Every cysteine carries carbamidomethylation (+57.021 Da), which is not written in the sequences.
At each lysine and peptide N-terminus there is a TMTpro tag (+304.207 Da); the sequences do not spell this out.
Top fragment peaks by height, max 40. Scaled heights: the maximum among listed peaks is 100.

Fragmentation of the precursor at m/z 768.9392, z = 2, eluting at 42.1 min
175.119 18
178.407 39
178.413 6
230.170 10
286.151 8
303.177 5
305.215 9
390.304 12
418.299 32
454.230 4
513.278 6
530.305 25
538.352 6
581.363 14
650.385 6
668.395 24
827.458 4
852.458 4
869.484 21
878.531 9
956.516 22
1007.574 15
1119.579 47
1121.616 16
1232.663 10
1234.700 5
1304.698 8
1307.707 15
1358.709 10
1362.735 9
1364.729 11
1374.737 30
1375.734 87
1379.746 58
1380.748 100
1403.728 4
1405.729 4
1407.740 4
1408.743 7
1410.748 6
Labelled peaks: {"175.119": "y1", "303.177": "y2", "530.305": "y4", "869.484": "y7", "956.516": "y8", "1119.579": "y9", "418.299": "b1", "581.363": "b2", "668.395": "b3", "878.531": "b5", "1007.574": "b6", "1121.616": "b7", "1234.700": "b8", "286.151": "y2-17", "513.278": "y4-17", "852.458": "y7-17", "650.385": "b3-18", "390.304": "a1", "454.230": "int. PIEN", "305.215": "tag ion"}
First choice: LYSPIENIQR [0.99]
Molecular formula: C63[13C]7H114N16[15N]2O20
Cleavages seen: 8 of 9
Source protein: Catenin beta-1 (CTNNB1, P35222)
Location: 603-612
Residues the ladder does not order: P4-I5

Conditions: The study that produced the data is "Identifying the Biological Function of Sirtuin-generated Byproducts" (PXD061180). Sample origin: Homo sapiens. Recorded for this sample: strain: HCT116; material: cell lysate; extract: soluble fraction after 48-58 °C heat gradient; multiplexed treatments: water control, O-acetyl-ADP-ribose, ADP-ribose, nicotinamide, NAD, AMP (1 mM each). Digest: trypsin. Run on Orbitrap Fusion Lumos, fragmented with HCD.